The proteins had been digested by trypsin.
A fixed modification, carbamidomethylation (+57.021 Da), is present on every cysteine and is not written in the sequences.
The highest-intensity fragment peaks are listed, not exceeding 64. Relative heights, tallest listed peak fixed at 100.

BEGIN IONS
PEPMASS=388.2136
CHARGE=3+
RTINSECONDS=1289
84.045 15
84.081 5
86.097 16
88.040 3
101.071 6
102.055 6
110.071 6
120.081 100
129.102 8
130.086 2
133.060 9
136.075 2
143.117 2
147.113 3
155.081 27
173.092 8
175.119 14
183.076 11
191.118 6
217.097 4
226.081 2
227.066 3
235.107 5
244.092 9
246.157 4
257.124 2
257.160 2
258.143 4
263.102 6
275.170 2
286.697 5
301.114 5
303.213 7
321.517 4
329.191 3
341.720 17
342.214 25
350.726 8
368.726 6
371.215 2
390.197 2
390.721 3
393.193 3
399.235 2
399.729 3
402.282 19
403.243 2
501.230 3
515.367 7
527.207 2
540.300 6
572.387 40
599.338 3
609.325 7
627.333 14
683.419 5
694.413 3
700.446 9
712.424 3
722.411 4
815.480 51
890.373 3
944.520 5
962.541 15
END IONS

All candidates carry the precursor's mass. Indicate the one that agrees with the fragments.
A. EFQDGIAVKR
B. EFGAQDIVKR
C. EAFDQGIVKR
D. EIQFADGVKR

C (EAFDQGIVKR). b and y ions matched in the spectrum: 3 for A, 4 for B, 10 for C and 3 for D.

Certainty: high
Fragment matches:
ion	m/z
immonium F	120.081
y7	815.480
y5	572.387
y6-NH3^2	342.214
y3	402.282
immonium L/I	86.097
y8	962.541
immonium E-H2O	84.045
y1	175.119
b2-H2O	183.076
y6	700.446
int DQ	244.092
y6^2	350.726
a2	173.092
y2	303.213
y4	515.367
int FD	263.102
immonium Q	101.071
a1	102.055
int DQG	301.114
y6-NH3	683.419
int FD-CO	235.107
y5^2	286.697
immonium K-NH3	84.081
y8^3	321.517
y7-NH3^2	399.729
immonium D	88.040
y7-H2O^2	399.235
Looks chimeric with: RVFHSLFGSQDQK [z=4] - y1 147.113, y2 275.170, y3 390.197, b3 403.243, b4 540.300, b5 627.333